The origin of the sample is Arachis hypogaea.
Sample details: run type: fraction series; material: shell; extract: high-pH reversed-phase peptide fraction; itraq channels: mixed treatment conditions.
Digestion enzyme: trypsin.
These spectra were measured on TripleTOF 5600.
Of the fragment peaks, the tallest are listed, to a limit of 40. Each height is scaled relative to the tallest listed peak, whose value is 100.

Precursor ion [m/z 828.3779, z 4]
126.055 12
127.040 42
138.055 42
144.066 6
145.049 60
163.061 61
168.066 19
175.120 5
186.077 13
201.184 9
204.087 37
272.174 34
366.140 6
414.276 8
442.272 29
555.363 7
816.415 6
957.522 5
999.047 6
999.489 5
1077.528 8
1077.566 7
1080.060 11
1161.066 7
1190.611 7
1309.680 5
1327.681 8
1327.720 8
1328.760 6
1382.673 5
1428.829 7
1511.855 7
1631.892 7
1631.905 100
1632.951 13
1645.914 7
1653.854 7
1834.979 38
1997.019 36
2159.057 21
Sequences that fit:
- [iTRAQ8plex]-HIGINVNTTR carrying about 1882 Da of N-glycan of unsettled composition (90%)
Measured neutral mass: 3309.482 Da
Matched peaks: 138.055 -> HexNAc fragment; 144.066 -> HexNAc fragment; 168.066 -> HexNAc-2H2O; 175.120 -> y1; 186.077 -> HexNAc-H2O; 204.087 -> HexNAc; 366.140 -> HexHexNAc; 414.276 -> a1; 442.272 -> b1; 555.363 -> b2; 1080.060 -> Y4++; 1161.066 -> Y5++; 1428.829 -> Y0; 1631.905 -> Y1; 1834.979 -> Y2; 1997.019 -> Y3; 2159.057 -> Y4